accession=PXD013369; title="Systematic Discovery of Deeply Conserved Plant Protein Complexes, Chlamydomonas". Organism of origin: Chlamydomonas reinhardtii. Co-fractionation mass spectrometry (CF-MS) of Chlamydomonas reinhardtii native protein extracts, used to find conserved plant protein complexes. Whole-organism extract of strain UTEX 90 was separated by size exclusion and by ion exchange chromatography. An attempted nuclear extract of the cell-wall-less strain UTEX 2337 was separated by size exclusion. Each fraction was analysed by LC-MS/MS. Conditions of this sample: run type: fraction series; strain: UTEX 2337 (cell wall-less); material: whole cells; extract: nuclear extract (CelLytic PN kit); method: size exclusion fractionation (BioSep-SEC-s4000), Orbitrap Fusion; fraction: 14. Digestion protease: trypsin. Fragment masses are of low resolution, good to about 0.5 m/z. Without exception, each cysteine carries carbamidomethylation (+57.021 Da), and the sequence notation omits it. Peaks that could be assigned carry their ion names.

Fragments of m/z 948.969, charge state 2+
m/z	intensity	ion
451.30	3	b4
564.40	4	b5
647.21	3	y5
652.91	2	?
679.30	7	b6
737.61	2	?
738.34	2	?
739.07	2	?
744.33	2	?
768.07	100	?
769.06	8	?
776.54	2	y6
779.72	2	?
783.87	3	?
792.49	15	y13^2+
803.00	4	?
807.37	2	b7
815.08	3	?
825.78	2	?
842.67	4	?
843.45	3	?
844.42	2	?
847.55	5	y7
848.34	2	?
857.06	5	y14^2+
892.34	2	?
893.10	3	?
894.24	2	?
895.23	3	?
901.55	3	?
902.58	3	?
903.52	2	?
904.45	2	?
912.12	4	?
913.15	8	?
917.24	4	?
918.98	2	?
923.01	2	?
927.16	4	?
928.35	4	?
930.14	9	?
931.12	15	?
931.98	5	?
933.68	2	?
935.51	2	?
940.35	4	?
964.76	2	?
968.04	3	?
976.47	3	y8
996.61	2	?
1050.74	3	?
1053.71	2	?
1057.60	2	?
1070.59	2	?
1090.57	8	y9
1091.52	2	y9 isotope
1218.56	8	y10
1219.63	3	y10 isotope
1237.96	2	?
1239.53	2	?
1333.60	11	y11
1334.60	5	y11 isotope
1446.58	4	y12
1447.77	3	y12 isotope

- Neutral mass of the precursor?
  1895.923 Da; that is (m/z − 1.00728) times 2.

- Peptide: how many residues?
  It has 16 residues.

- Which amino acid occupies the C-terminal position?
  Arginine, written R.

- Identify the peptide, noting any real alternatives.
  LAEHLDKNEAELETER [secure]

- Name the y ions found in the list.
  y5, y6, y7, y8, y9, y10, y11, y12, y13 and y14.